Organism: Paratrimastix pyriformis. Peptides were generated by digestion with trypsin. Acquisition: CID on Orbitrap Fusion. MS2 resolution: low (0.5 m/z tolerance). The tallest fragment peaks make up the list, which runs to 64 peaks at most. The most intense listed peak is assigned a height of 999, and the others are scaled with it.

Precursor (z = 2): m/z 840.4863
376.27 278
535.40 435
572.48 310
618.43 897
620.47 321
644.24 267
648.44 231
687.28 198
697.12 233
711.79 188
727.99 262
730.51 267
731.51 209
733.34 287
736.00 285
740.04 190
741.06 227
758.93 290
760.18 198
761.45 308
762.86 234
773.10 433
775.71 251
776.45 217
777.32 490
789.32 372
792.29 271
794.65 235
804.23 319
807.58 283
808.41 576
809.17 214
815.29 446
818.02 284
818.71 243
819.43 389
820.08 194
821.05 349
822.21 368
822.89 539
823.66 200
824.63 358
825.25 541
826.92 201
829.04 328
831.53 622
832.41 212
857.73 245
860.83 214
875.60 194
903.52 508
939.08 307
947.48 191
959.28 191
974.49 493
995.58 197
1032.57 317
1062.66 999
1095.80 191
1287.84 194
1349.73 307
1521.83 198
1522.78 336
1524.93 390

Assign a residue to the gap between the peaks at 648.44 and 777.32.
For a gap of 128.88, the match is glutamate (E), with residue mass 129.04.

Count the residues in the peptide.
It contains 11 residues.

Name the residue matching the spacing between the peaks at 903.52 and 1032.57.
The peaks are 129.05 apart, matching glutamate (E) with residue mass 129.04.

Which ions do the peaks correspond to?
376.27 → y1
618.43 → y3
733.34 → y4
903.52 → y6
1032.57 → y7
1349.73 → y10
535.40 → b3
648.44 → b4
777.32 → b5
947.48 → b7
1062.66 → b8
831.53 → precursor-H2O²⁺

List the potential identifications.
#1 (tmt)-TFGIEGIDLEK(tmt) - firm